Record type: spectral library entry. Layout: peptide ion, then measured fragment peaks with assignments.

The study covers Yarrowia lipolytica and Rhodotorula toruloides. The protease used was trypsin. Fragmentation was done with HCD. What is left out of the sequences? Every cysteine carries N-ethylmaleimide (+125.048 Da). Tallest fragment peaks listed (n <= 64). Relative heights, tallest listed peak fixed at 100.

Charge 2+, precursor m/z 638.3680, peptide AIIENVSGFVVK
120.080 3 immonium F
129.101 2 y1-H2O
130.085 3 y1-NH3
147.112 10 y1
157.132 78 a2
185.127 51 b2
185.164 2
186.125 3
199.179 4 int II-CO
214.117 2 int NV
215.138 15 int IE-CO
227.174 2 int II
243.133 25 int IE
244.092 3 int EN
246.180 11 y2
253.190 5
292.128 5 int SGF
298.211 19 b3
314.169 3
343.160 2 int ENV
345.248 9 y3
357.176 12 int IEN
363.201 2
391.197 5 int VSGF
399.259 3 a4
427.254 7 b4
428.250 3
456.244 4 int IENV
490.265 5
492.315 3 y4
496.275 3
505.240 2
510.253 2
524.269 5 b5-NH3
527.281 3
537.304 2 y10-H2O^2
537.795 4 y10-NH3^2
541.297 3 b5
546.307 12 y10^2
549.338 16 y5
595.344 3
604.307 3
616.270 2
617.260 2
623.339 3 b6-NH3
634.281 2
636.370 66 y6
640.365 6 b6
703.379 2
716.323 2
733.348 3
735.438 26 y7
829.407 2
832.443 5
846.436 2
849.480 77 y8
945.497 2
960.511 10 y9-H2O
961.502 7 y9-NH3
978.522 100 y9
989.492 6
1074.585 3 y10-NH3
1091.606 74 y10
1102.570 2
Match confidence: 99%

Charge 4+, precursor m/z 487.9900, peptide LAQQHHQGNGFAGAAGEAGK
115.086 2 int AA-CO
120.080 29 immonium F
129.065 7 int AG
129.102 6 y1-H2O
143.081 2 int AA
147.112 5 y1
155.081 3
157.133 3 a2
185.128 3 b2
186.123 3 y2-H2O
187.071 4 int GE
200.103 4 int AQ
204.134 13 y2
258.108 4 int AGE
266.640 10 y6^2
275.171 24 y3
302.158 4 y7^2
329.145 2 int AAGE
330.670 2 y8^2
386.202 3 y4-H2O
391.529 4
391.858 7
397.532 13
404.213 7 y4
444.198 2
461.235 70 y5
479.718 2
493.718 2
495.219 2
507.747 9 b9^2
514.258 2 y6-H2O
522.260 6
527.252 3 b10-H2O^2
527.747 6 b10-NH3^2
532.272 66 y6
536.258 100 b10^2
539.255 4
553.248 3
578.295 2
586.789 5
587.282 12
588.769 3
595.794 61
600.784 4 b11-H2O^2
601.280 8 b11-NH3^2
603.308 14 y7
609.791 65 b11^2
617.279 3
631.306 5
636.305 4 b12-H2O^2
636.798 4 b12-NH3^2
645.310 28 b12^2
659.824 8
660.330 38 y8
664.813 3 b13-H2O^2
665.309 9 b13-NH3^2
673.820 92 b13^2
695.342 8
700.827 4 b14-NH3^2
709.339 29 b14^2
715.360 5 b6
731.367 11 y9
843.417 3 b7
1071.504 3 b10
Match confidence: 99%